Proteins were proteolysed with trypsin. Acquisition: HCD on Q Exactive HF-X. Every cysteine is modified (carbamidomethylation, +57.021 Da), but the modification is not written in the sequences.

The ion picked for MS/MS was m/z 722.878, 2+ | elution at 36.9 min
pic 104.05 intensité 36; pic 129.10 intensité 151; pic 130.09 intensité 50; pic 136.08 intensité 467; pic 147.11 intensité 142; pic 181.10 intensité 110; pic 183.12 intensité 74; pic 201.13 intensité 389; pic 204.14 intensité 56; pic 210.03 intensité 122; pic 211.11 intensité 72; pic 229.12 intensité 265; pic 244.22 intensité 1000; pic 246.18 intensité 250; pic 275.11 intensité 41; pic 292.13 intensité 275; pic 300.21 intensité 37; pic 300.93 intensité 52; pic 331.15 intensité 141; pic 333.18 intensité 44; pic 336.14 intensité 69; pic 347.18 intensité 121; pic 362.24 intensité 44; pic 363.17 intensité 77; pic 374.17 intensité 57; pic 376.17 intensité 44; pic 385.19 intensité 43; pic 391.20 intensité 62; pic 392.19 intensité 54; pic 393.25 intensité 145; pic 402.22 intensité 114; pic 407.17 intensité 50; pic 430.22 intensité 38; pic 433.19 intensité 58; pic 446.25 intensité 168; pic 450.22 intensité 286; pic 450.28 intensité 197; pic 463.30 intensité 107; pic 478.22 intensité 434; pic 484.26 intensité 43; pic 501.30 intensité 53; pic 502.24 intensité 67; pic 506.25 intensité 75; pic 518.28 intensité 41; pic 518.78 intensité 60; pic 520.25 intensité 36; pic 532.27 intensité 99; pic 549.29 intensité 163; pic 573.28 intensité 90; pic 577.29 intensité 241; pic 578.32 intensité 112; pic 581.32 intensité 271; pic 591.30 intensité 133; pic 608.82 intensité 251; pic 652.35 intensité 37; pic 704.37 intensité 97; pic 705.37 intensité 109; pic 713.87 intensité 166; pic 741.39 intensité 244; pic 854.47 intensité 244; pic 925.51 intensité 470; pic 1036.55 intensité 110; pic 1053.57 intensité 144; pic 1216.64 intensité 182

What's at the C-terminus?
K, lysine.

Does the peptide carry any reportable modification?
Negative.

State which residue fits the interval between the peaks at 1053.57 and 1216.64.
Between the peaks lies a gap of 163.07, matching tyrosine (Y), for which the residue mass is 163.06.

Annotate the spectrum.
y1-H2O 129.10; y1-NH3 130.09; Imm-Y 136.08; y1 147.11; a2 201.13; b2-H2O 211.11; b2 229.12; int YQ 292.13; y3 362.24; int YQA 363.17; b3-H2O 374.17; int VYQ 391.20; b3 392.19; y4 463.30; b4-H2O 502.24; y9-H2O^2 518.28; y9-NH3^2 518.78; b4 520.25; b5-H2O 573.28; y5 578.32; y10^2 608.82; b6 704.37; precursor-H2O^2 713.87; y6 741.39; y7 854.47; y8 925.51; y9-NH3 1036.55; y9 1053.57; y10 1216.64

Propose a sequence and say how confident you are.
EVYQALYDTSKK
Certainty: very high
Could also be: none in contention

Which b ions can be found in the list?
b2, b3, b4 and b6.

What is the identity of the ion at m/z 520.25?
Identity of m/z 520.25: b4 - the first 4 residues (EVYQ), charge 1+.